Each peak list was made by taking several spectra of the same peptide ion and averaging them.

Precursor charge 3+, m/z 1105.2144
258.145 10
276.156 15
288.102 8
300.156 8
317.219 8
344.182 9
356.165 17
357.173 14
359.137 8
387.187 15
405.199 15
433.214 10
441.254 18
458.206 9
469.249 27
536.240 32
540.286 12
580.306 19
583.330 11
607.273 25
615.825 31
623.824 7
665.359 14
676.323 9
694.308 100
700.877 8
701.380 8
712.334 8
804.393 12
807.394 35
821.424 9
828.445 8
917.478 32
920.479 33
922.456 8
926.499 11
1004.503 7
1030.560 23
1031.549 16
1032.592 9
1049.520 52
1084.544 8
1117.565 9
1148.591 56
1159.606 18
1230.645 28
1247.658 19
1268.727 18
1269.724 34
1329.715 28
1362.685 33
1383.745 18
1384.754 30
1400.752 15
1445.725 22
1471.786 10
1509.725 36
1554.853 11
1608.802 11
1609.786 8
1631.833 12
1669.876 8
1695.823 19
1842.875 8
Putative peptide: MSITKDQIIEAVAAM[+15.9949]SVM[+15.9949]DVVELISAMEEK, near certain
Modifications: oxidation on M15 and oxidation on M18
Share of listed intensity explained: 71%
Backbone bonds with an ion: 23 of 29
Fragment annotation: y2-H2O at 258.145, y2 at 276.156, internal EAV at 300.156, internal DQI at 357.173, y3-H2O at 387.187, y3 at 405.199, b4 at 433.214, y4 at 536.240, b10^2 at 580.306, y5 at 607.273, b11^2 at 615.825, b12^2 at 665.359, y6 at 694.308, b13^2 at 700.877, b13^2 iso1 at 701.380, b7 at 804.393, y7 at 807.394, b8 at 917.478, y8 at 920.479, b9 at 1030.560, b9 iso1 at 1031.549, y9 at 1049.520, y10 at 1148.591, b10 at 1159.606, b11 at 1230.645, y11 at 1247.658, b12 at 1329.715, y12 at 1362.685, b13 at 1400.752, y13-CH4SO at 1445.725, b14 at 1471.786, y13 at 1509.725, y14 at 1608.802, y14 iso1 at 1609.786, y15-CH4SO at 1631.833, y15 at 1695.823

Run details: The origin of the sample is Escherichia coli. Fragmentation | HCD.